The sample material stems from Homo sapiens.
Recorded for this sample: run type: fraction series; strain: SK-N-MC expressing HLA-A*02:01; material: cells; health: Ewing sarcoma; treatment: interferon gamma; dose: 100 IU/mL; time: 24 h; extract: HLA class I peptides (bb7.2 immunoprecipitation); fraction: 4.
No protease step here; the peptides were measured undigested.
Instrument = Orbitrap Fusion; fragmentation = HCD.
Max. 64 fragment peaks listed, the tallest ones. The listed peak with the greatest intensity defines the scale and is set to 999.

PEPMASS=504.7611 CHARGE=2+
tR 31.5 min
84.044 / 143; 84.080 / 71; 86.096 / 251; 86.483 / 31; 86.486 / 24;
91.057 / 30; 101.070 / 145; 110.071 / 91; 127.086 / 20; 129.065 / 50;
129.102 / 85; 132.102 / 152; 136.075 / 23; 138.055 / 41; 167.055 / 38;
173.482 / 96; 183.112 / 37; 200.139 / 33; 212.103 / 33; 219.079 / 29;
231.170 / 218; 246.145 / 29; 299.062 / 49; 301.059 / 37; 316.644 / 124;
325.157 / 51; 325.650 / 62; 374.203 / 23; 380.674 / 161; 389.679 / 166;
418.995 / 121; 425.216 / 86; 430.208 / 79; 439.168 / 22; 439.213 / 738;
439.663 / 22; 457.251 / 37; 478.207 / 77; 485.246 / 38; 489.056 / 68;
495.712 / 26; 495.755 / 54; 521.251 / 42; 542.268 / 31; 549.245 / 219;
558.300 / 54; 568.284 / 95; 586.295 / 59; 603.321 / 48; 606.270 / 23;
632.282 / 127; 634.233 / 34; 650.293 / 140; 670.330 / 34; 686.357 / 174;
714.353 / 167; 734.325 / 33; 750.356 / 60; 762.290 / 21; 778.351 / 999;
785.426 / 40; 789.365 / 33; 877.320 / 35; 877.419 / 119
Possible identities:
1. RM[+15.9949]SSATQVL [98%]
Modified residues: oxidation on M2; Molecular formula: C40H73N13O15S; Calculated monoisotopic mass: 1007.5070 Da; Bond coverage: 5 of 8; Measured neutral mass: 1007.508 Da
Ion assignments: imm. Q-17 at 84.044; imm. L/I at 86.096; imm. Q at 101.070; y1 at 132.102; y2 at 231.170; b6-18^2+ at 316.644; b6^2+ at 325.650; b7-18^2+ at 380.674; b7^2+ at 389.679; b8-18^2+ at 430.208; b8^2+ at 439.213; b4 at 478.207; b5-64 at 485.246; p-18^2+ at 495.755; a5 at 521.251; b5 at 549.245; b6-64 at 586.295; b6-18 at 632.282; b6 at 650.293; b7-64 at 714.353; a7 at 750.356; b7 at 778.351; b8 at 877.419